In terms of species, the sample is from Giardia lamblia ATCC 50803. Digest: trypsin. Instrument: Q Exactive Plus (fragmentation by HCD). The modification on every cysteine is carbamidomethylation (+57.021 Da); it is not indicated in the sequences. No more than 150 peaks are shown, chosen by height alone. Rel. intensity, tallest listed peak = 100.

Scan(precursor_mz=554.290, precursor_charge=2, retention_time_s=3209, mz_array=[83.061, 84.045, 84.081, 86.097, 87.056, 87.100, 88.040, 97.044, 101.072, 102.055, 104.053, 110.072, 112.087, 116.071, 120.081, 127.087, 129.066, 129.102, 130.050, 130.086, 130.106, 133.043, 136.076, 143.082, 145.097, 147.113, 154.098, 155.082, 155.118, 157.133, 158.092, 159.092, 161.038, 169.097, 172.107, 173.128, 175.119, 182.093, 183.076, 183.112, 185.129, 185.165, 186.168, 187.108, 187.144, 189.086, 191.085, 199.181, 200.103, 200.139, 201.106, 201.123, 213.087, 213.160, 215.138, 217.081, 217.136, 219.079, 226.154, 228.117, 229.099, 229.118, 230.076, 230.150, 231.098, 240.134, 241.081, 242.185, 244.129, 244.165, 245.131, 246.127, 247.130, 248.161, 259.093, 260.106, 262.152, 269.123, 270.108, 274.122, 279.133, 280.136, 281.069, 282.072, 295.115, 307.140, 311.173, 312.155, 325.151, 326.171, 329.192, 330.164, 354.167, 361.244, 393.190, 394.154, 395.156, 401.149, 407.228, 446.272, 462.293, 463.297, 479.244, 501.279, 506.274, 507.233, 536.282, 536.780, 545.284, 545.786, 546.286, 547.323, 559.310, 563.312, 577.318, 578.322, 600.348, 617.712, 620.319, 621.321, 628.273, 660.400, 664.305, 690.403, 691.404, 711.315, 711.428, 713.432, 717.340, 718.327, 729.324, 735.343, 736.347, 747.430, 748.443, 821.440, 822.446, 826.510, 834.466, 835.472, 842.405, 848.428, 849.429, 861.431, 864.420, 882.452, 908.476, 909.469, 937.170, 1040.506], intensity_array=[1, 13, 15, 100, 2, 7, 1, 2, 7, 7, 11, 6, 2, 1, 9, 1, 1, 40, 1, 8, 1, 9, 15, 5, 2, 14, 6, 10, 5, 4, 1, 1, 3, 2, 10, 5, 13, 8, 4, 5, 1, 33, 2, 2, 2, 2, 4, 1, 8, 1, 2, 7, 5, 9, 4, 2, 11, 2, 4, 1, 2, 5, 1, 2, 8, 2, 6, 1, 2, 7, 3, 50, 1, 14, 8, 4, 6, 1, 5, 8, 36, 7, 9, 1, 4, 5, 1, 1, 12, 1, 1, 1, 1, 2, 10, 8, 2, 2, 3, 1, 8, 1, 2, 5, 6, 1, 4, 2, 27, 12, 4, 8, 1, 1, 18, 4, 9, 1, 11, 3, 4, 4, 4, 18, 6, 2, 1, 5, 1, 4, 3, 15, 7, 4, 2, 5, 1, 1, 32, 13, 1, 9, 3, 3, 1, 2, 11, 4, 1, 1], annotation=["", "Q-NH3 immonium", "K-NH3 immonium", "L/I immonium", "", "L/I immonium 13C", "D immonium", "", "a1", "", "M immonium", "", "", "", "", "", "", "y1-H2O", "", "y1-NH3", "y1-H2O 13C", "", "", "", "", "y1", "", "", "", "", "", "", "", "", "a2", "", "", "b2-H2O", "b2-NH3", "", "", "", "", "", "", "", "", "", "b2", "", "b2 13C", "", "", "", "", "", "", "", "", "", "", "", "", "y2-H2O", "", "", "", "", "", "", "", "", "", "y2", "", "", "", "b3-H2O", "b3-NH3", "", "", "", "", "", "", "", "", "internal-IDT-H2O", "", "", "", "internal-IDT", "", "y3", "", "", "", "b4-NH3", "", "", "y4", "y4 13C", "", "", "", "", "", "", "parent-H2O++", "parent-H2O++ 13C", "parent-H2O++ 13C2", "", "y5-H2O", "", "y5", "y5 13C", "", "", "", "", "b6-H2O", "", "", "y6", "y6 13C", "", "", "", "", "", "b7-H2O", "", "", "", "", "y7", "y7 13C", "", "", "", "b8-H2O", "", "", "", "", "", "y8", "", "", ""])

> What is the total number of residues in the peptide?
A total of 10 residues.

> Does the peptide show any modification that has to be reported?
Negative.

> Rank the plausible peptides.
1. QASMIDTLTK: 99%

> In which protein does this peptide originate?
Uncharacterized protein (GL50803_0015251, A8BP44, Giardia intestinalis), residues 161 to 170.

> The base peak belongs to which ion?
The peak at m/z 86.097 is the ion L/I immonium, which here means the immonium ion of leucine or isoleucine.

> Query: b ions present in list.
b2.

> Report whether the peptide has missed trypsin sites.
Zero.